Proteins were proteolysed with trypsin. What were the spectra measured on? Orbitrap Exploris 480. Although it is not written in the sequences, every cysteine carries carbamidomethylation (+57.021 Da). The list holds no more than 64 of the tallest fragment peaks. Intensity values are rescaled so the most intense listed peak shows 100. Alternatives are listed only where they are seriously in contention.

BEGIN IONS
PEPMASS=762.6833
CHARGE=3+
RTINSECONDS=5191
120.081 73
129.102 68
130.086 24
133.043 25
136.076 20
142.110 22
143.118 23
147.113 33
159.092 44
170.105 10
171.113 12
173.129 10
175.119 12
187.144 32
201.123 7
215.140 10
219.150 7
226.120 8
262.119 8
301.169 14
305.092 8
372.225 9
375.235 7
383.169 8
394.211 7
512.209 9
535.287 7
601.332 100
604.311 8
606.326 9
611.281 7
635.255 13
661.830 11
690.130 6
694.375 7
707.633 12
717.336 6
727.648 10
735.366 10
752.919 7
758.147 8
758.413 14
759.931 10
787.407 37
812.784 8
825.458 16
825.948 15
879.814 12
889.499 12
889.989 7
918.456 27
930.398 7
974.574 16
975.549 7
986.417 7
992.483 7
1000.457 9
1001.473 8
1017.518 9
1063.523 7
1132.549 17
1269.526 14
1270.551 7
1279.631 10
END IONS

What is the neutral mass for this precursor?
(m/z − 1.00728) × 3 = 2285.028 Da.

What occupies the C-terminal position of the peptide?
Arginine, i.e. R.

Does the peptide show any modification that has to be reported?
Nope.

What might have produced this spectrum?
SGCESLMNKFDVMWPESLR - 99%

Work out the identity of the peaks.
y1 +R 175.119
y3 +SL 375.235
y5 +PE 601.332
y5^2 301.169
y6 +W 787.407
y6^2 394.211
y7 +M 918.456
y8 +V 1017.518
y9 +D 1132.549
y10 +F 1279.631
b3 +SGC 305.092
b11 1269.526
imm(F) 120.081
imm(C(cam)) 133.043
imm(W) 159.092

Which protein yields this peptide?
FZ domain-containing protein (LOC127366462, A0A8C4H0P9), residues 224 to 242.